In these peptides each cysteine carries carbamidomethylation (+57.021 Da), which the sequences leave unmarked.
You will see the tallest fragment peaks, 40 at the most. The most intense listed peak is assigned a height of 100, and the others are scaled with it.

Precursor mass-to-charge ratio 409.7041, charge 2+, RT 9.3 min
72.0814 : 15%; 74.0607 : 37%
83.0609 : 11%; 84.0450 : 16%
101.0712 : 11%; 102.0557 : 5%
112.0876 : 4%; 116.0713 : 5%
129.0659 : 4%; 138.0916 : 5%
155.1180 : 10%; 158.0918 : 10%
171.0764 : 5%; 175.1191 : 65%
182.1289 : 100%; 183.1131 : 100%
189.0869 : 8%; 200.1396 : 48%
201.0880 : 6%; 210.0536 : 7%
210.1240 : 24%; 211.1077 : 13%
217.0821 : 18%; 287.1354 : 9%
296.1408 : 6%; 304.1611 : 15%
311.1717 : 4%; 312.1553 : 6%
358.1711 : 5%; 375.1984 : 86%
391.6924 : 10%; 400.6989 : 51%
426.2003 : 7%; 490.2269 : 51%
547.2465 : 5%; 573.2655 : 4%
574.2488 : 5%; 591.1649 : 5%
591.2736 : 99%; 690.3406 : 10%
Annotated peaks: 175.1191 = y1 | 304.1611 = y2 | 375.1984 = y3 | 490.2269 = y4 | 591.2736 = y5 | 296.1408 = y5^2+ | 690.3406 = y6 | 158.0918 = y1-NH3 | 287.1354 = y2-NH3 | 358.1711 = y3-NH3 | 573.2655 = y5-H2O | 574.2488 = y5-NH3 | 210.1240 = b2-H2O | 211.1077 = b2-NH3 | 311.1717 = b3-H2O | 312.1553 = b3-NH3 | 426.2003 = b4-H2O | 101.0712 = a1 | 200.1396 = a2 | 400.6989 = precursor-H2O^2+ | 189.0869 = int. TD-CO | 201.0880 = int. AE | 217.0821 = int. TD | 72.0814 = immonium V | 74.0607 = immonium T | 84.0450 = immonium E-H2O | 102.0557 = immonium E | 112.0876 = immonium R-NH3
Likeliest peptide: QVTDAER - 0.99
Modified residues: none
Calculated mass: 817.3930 Da
Error: +0.8 ppm
Backbone bonds with an ion: 6 of 6
Protein: Large ribosomal subunit protein eL13 (rpl-13, P91128)
Location: 168-174
Organism: Caenorhabditis elegans
Precursor neutral mass: 817.394 Da
Stretches of unproven order: none

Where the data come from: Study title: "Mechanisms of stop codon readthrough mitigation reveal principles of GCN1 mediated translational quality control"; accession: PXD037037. Species listed for the study: Caenorhabditis elegans and Homo sapiens. Digest: trypsin. The measurements used Q Exactive HF as the mass spectrometer and HCD for fragmentation.